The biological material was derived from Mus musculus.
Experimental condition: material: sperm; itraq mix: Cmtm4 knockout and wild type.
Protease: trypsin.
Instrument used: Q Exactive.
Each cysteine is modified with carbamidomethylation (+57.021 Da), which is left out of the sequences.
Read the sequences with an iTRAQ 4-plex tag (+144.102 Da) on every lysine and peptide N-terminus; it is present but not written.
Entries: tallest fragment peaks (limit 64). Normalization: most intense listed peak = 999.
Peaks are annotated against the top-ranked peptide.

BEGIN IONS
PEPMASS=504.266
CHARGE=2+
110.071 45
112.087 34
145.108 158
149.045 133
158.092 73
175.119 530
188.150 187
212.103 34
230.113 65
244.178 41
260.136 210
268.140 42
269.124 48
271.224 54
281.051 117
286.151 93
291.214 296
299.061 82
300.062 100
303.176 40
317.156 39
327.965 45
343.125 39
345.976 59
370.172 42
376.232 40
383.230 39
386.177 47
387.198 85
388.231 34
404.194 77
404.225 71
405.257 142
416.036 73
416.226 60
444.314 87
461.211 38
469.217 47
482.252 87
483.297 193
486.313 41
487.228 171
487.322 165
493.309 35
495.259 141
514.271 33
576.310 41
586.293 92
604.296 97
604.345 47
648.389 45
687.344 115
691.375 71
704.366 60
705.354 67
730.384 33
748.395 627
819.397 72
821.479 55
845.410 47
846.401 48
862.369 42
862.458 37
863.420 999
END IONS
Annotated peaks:
175.119: y1 +R
303.176: y2 +Q
404.225: y3 +T
604.345: y5 +TV
691.375: y6 +S
748.395: y7 +G
260.136: b1 +D
317.156: b2 +G
404.194: b3 +S
705.354: b6 +TVT
158.092: y1-17
286.151: y2-17
387.198: y3-17
730.384: y7-18
386.177: b3-18
487.228: b4-18
586.293: b5-18
687.344: b6-18
495.259: prec-18^2+
112.087: immonium R-17
145.108: whole tag
What it could be:
1) DGSTVTQR: secure
Elemental formula: C37[13C]3H70N13[15N]O16
Monoisotopic mass: 1006.5165 Da
Bonds covered: 6 of 7
Protein match: Pyridoxal kinase (Pdxk, Q8K183)
Residues: 211-218
Species: Mus musculus
Peptide ends: one end was not made by the enzyme
Residues the ladder does not order: T4-V5